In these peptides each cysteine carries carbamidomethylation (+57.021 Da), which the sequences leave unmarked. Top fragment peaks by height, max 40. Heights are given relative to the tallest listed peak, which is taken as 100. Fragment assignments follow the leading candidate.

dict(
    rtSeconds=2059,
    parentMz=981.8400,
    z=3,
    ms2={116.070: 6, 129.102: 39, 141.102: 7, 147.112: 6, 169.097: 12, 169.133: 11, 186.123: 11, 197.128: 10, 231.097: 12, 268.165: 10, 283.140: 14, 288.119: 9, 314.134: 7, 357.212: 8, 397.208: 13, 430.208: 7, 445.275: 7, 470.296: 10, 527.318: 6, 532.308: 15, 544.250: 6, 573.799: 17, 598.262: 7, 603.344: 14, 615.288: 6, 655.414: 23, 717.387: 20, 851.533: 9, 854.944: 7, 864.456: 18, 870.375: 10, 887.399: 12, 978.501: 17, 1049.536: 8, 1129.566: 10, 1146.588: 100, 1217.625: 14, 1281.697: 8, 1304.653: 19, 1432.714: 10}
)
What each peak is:
147.112	y1 +K
445.275	y4 +NAI
532.308	y5 +S
603.344	y6 +A
717.387	y7 +N
864.456	y8 +F
978.501	y9 +N
1049.536	y10 +A
1146.588	y11 +P
573.799	y11++
357.212	b3 +KVE
470.296	b4 +L
527.318	b5 +G
655.414	b6 +K
851.533	b8 +PV
129.102	y1-H2O
1129.566	y11-NH3
141.102	int. PA-CO
169.097	int. PA
169.133	int. PV-CO
186.123	int. GK
197.128	int. PV
231.097	int. ET
268.165	int. PVA
283.140	int. PAN
288.119	int. AES
397.208	int. PVAE
430.208	int. PANF
544.250	int. PANFN
615.288	int. PANFNA
Leading candidate: KVELGKPVAESETEGAATPANFNASNAIK (prob. 85%); alternatively KIELGKPVAESETEGASAPANFNASNAIK (prob. 5%)
More than one sequence is compatible with the scan.
Calculated mass: 2942.4985 Da
Precursor mass error: -0.1 ppm
Stretches of unproven order: K1-E3, P7-V8, A9-T18, N26-I28

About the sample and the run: Source organism: Prevotella intermedia ATCC 25611 = DSM 20706. The sample: strain: ATCC 25611; medium: brain-heart infusion and tryptic soy broth with hemin, vitamin K and cysteine; time: 24 h growth. The digesting enzyme was trypsin. Instrument: Orbitrap Fusion Lumos.